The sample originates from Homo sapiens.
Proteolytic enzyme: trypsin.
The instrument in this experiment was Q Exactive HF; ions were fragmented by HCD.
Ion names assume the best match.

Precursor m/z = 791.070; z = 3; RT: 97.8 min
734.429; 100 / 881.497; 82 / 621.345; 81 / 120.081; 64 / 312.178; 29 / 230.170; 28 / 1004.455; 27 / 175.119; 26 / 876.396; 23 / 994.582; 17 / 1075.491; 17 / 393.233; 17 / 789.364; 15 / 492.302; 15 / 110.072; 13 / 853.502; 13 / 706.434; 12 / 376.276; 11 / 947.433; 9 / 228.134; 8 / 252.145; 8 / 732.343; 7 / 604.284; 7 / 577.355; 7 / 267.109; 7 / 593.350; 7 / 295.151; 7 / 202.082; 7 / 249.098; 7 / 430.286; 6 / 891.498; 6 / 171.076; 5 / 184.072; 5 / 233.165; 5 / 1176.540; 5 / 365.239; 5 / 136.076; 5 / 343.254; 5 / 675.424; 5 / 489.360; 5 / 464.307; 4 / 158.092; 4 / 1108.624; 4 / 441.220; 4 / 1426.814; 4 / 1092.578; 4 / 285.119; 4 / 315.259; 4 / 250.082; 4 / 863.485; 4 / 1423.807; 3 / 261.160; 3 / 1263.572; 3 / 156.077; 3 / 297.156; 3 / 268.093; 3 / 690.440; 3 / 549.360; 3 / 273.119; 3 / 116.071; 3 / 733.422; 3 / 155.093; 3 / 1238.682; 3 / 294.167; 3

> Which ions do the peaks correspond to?
110.072 → immonium H
120.081 → immonium F
136.076 → immonium Y
158.092 → y1-NH3
175.119 → y1
184.072 → int. NS-H2O
202.082 → int. NS
228.134 → int. LN
230.170 → tag ion
233.165 → int. LF-CO
249.098 → int. EH-H2O
261.160 → int. LF
267.109 → int. EH
273.119 → int. GASG
294.167 → y2-H2O
295.151 → y2-NH3
312.178 → y2
365.239 → a1
393.233 → b1
441.220 → y3
464.307 → a2
492.302 → b2
593.350 → a3
604.284 → y4
621.345 → b3
706.434 → a4
732.343 → y6
734.429 → b4
789.364 → y7
853.502 → a5
863.485 → b5-H2O
876.396 → y8
881.497 → b5
947.433 → y9
994.582 → b6
1004.455 → y10
1075.491 → y11
1108.624 → b7
1176.540 → y12
1263.572 → y13

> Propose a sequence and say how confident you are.
[+229.1629]-YVELFLNSTAGASGGAYEHR [99%]

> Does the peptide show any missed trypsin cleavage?
The peptide contains none.

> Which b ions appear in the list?
b1, b2, b3, b4, b5, b6 and b7.